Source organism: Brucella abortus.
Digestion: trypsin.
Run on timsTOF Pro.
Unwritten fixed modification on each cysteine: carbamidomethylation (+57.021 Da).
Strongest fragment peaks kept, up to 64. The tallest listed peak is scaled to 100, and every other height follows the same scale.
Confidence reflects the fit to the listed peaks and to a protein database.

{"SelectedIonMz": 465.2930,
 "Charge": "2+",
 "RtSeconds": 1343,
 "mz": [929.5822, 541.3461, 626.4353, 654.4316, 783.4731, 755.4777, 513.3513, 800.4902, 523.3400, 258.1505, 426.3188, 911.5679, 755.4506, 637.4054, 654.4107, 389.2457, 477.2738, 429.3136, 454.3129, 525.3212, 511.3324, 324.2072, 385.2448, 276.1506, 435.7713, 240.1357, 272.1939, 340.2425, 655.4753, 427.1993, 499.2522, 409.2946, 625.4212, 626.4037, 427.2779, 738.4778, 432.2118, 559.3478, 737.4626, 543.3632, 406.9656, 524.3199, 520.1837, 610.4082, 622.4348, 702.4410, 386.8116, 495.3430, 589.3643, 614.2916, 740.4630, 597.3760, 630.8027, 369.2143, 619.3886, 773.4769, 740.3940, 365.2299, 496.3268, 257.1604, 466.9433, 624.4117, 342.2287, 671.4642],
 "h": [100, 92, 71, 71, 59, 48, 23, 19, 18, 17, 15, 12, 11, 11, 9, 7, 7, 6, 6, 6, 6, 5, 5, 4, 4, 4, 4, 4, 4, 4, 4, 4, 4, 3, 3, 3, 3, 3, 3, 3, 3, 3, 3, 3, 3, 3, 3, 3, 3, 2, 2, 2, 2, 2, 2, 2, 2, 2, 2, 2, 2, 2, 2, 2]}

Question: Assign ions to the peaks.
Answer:
y6: 702.4410
y7: 773.4769
b4: 454.3129
b5: 541.3461
b6: 654.4316
b7: 783.4731
b3-NH3: 324.2072
b5-H2O: 523.3400
b5-NH3: 524.3199
b6-NH3: 637.4054
a4: 426.3188
a5: 513.3513
a6: 626.4353
a7: 755.4777
parent: 929.5822
internal ALIS: 385.2448

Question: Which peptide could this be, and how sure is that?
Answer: RALISLEK
How sure: 0.99

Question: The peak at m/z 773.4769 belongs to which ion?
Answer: m/z: 773.4769 | Ion: y7 | Description: the last 7 residues (ALISLEK), charge 1+

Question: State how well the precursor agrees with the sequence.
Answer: The calculated m/z is 465.2926, so the error is +0.9 ppm.

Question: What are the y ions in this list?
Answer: y6 and y7.